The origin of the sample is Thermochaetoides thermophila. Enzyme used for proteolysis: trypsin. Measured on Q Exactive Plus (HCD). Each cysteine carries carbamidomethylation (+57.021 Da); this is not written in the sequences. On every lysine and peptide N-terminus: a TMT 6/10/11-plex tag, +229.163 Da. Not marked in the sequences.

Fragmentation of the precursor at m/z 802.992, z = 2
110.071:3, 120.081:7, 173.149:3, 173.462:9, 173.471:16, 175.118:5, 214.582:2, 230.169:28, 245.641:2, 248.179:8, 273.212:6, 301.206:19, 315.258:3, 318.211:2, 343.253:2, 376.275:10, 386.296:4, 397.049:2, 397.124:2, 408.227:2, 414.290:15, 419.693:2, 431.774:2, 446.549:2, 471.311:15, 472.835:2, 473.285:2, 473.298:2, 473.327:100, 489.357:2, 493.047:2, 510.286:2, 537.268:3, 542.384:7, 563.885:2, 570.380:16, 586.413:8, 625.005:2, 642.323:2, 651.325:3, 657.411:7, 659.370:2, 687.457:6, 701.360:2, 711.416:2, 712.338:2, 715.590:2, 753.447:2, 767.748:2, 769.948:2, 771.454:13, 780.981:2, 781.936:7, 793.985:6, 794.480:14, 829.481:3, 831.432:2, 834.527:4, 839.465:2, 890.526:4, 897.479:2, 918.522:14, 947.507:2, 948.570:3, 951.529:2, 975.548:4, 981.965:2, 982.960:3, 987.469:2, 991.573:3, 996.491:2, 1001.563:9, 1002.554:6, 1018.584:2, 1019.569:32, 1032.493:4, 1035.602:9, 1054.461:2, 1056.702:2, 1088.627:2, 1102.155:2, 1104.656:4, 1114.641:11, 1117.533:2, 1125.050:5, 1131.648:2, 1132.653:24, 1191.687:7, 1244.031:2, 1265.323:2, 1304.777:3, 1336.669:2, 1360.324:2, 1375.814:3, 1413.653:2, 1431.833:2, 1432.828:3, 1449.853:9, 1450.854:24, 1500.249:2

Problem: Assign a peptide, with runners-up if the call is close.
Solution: AIGVSNFTIPK (near certain, 99%)

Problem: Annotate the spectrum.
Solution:
* 376.275 = y1
* 473.327 = y2
* 586.413 = y3
* 687.457 = y4
* 834.527 = y5
* 948.570 = y6
* 1035.602 = y7
* 1191.687 = y9
* 1304.777 = y10
* 301.206 = b1
* 414.290 = b2
* 471.311 = b3
* 570.380 = b4
* 657.411 = b5
* 771.454 = b6
* 918.522 = b7
* 1019.569 = b8
* 1132.653 = b9
* 753.447 = b6-H2O
* 1001.563 = b8-H2O
* 1114.641 = b9-H2O
* 273.212 = a1
* 386.296 = a2
* 542.384 = a4
* 890.526 = a7
* 991.573 = a8
* 1104.656 = a9
* 793.985 = p-H2O^2
* 794.480 = p-NH3^2
* 120.081 = imm. F
* 230.169 = tag ion

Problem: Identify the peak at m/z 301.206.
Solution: Peak m/z 301.206 -> b1: the first residue (A), charge 1+.